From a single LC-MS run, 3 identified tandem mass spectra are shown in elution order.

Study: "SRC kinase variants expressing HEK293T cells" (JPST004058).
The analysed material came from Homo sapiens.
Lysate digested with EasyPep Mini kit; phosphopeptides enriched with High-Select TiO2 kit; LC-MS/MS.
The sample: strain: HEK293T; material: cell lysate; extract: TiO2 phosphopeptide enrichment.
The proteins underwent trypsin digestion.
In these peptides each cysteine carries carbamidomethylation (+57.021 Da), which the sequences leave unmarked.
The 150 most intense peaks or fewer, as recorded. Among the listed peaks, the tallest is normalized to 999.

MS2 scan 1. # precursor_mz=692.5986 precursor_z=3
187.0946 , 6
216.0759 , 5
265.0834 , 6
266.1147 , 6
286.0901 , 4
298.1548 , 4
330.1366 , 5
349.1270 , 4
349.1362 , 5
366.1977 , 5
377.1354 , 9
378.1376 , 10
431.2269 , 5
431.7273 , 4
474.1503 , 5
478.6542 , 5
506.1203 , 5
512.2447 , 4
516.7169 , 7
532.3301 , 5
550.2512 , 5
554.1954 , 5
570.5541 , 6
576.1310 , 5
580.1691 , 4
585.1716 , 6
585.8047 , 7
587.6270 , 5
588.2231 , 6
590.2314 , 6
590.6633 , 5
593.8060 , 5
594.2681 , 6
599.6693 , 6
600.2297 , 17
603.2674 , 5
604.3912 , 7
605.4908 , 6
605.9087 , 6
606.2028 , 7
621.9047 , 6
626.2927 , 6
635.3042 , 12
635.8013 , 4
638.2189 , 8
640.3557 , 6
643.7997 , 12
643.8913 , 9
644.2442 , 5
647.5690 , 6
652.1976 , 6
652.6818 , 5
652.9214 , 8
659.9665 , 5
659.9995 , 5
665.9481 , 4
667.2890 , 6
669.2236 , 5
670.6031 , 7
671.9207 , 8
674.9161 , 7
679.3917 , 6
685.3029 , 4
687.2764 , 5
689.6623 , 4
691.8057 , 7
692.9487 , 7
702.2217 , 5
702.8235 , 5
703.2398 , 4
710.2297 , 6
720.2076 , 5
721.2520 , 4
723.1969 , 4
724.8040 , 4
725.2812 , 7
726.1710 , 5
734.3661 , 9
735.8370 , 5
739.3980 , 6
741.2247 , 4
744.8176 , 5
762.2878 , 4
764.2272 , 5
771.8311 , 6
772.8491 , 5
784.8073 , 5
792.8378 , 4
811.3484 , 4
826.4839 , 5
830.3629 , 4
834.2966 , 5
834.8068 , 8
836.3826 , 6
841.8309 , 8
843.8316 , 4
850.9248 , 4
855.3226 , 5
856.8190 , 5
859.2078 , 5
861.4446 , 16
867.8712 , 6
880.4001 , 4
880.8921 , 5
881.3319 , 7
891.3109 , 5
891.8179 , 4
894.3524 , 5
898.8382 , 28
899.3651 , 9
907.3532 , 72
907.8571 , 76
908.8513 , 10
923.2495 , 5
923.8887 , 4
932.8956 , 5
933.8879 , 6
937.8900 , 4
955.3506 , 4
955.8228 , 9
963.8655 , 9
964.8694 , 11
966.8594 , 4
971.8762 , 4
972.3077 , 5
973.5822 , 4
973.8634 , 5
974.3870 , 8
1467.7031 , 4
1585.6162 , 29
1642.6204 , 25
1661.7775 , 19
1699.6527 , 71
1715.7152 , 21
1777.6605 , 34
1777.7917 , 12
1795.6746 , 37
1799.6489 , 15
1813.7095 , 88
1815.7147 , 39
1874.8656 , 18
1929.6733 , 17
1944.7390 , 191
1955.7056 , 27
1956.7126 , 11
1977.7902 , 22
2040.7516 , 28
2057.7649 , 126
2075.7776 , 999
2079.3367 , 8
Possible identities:
- MMNGGHY[+79.9663]TY[+79.9663]SENRVEK (85%)
Molecular formula: C80H124N24O33P2S2
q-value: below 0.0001
Source protein: Parkinson disease protein 7 (PARK7, Q99497)
Precursor neutral mass: 2074.774 Da
Marked peaks: 861.4446 = y7, 431.2269 = y7^2, 603.2674 = y9^2, 1585.6162 = y11, 1642.6204 = y12, 1699.6527 = y13, 1813.7095 = y14, 907.3532 = y14^2, 1944.7390 = y15, 377.1354 = b3, 972.3077 = b8, 1929.6733 = b15, 1795.6746 = y14-18, 898.8382 = y14-17^2, 963.8655 = y15-18^2, 474.1503 = b5-17, 764.2272 = b12-18^2, 349.1362 = a3, 2075.7776 = precursor, 431.7273 = y7^2+i, 907.8571 = y14^2+i

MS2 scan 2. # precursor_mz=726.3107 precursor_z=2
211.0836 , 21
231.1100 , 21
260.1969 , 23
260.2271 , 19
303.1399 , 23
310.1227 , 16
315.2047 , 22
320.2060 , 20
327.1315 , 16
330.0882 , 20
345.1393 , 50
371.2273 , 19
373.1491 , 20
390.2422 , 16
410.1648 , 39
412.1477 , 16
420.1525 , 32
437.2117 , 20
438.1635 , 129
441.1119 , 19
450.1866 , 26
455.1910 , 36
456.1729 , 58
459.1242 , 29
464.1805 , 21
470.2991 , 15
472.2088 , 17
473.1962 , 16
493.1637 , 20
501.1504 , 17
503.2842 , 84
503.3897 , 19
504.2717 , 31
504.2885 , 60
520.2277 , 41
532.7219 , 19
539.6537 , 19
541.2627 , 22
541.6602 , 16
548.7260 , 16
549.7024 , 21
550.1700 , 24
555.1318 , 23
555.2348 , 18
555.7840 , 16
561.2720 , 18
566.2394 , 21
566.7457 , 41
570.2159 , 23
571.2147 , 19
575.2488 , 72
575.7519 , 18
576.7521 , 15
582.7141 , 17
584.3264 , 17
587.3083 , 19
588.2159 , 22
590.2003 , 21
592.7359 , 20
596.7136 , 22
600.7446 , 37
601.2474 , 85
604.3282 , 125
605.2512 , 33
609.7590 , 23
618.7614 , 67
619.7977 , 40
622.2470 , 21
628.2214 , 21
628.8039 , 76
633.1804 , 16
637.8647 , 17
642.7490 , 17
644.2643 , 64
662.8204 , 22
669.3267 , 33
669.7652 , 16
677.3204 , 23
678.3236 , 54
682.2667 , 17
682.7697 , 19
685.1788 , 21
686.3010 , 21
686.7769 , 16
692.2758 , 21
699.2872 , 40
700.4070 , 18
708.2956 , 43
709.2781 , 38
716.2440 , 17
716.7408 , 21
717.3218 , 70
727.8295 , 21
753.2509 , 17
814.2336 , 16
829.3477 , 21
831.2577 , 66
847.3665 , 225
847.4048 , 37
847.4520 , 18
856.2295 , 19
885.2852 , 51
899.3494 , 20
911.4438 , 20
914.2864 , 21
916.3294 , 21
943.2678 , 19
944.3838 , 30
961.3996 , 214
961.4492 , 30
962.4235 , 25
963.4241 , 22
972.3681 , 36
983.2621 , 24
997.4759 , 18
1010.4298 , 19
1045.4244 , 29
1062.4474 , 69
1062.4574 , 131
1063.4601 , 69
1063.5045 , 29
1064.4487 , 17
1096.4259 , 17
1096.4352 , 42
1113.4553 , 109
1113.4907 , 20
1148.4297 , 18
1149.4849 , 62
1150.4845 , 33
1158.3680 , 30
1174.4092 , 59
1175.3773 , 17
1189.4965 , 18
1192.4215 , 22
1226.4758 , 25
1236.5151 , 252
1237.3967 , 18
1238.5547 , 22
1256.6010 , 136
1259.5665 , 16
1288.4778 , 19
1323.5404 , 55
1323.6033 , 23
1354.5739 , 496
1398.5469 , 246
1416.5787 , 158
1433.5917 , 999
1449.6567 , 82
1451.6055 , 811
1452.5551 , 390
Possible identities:
- QSSSTNY[+79.9663]TNELK (99%)
Molecular formula: C56H91N16O27P
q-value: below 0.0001
Source protein: LIM domain and actin-binding protein 1 (LIMA1, Q9UHB6)
Precursor neutral mass: 1450.607 Da
Marked peaks: 260.1969 = y2, 503.2842 = y4, 604.3282 = y5, 847.3665 = y6, 961.3996 = y7, 1062.4474 = y8, 1149.4849 = y9, 575.2488 = y9^2, 1236.5151 = y10, 618.7614 = y10^2, 1323.5404 = y11, 605.2512 = b6, 1192.4215 = b10, 371.2273 = y3-18, 587.3083 = y5-17, 829.3477 = y6-18, 944.3838 = y7-17, 472.2088 = y7-18^2, 1045.4244 = y8-17, 566.2394 = y9-18^2, 609.7590 = y10-18^2, 473.1962 = b5-18, 588.2159 = b6-17, 831.2577 = b7-17, 1174.4092 = b10-18, 1175.3773 = b10-17, 1288.4778 = b11-17, 677.3204 = precursor-98^2, 1451.6055 = precursor, 327.1315 = int. TNE-18, 345.1393 = int. TNE, 459.1242 = int. TNY[+79.9663], 504.2885 = y4+i, 575.7519 = y9^2+i, 1063.4601 = y8+i, 1150.4845 = y9+i

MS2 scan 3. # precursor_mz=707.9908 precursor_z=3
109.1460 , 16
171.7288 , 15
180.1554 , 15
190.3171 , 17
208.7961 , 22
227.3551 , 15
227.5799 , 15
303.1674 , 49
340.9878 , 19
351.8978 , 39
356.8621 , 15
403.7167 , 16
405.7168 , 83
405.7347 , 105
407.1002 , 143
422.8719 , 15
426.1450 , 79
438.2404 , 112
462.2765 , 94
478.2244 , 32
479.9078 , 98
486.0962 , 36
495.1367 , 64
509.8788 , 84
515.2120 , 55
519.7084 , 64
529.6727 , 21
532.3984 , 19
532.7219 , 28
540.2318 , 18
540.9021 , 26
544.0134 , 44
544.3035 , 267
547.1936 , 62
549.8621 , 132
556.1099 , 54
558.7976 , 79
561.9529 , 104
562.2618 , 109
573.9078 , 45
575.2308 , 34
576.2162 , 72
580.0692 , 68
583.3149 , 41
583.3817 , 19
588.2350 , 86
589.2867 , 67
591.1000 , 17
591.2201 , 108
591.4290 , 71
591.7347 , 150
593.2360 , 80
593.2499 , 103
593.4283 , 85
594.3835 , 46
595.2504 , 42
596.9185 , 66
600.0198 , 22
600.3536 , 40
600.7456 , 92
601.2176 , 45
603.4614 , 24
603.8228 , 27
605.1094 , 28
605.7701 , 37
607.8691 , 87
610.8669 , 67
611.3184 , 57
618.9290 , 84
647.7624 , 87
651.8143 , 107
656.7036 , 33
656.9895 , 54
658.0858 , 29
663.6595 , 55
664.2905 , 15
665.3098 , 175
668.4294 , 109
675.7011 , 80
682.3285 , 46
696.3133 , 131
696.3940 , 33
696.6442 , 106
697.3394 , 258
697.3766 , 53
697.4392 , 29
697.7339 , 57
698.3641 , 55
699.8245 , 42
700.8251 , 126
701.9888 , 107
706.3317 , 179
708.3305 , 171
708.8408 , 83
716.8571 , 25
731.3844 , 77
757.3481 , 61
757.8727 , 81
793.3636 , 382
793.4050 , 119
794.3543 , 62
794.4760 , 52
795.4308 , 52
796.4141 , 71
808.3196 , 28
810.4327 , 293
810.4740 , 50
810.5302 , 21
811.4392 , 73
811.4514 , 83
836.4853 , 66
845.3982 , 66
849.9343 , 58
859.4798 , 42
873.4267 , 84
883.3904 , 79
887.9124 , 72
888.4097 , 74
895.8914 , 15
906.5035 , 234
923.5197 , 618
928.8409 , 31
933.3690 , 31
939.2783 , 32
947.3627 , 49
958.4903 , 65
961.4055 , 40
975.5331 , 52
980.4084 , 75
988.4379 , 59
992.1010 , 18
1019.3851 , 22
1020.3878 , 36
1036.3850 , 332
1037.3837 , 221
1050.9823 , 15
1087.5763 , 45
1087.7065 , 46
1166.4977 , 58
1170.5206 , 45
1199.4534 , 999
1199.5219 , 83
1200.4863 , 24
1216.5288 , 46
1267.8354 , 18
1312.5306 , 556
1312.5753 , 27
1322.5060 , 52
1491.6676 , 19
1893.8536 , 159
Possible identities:
- DLKPENLLYY[+79.9663]SLDEDSK (99%)
Molecular formula: C91H141N20O36P
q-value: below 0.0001
Source protein: Calcium/calmodulin-dependent protein kinase type 1 (CAMK1, Q14012)
Precursor neutral mass: 2120.951 Da
Marked peaks: 593.2360 = y5, 706.3317 = y6, 793.3636 = y7, 1036.3850 = y8, 1199.4534 = y9, 1312.5306 = y10, 883.3904 = y14^2, 1893.8536 = y15, 583.3149 = b5, 697.3394 = b6, 810.4327 = b7, 405.7168 = b7^2, 923.5197 = b8, 665.3098 = b10^2, 988.4379 = b16^2, 575.2308 = y5-18, 576.2162 = y5-17, 591.2201 = y9-18^2, 647.7624 = y10-18^2, 793.4050 = b7-17, 906.5035 = b8-17, 1312.5753 = b10-17, 699.8245 = b11-18^2, 701.9888 = precursor-18^3, 407.1002 = int. YY[+79.9663], 811.4392 = b7+i, 1037.3837 = y8+i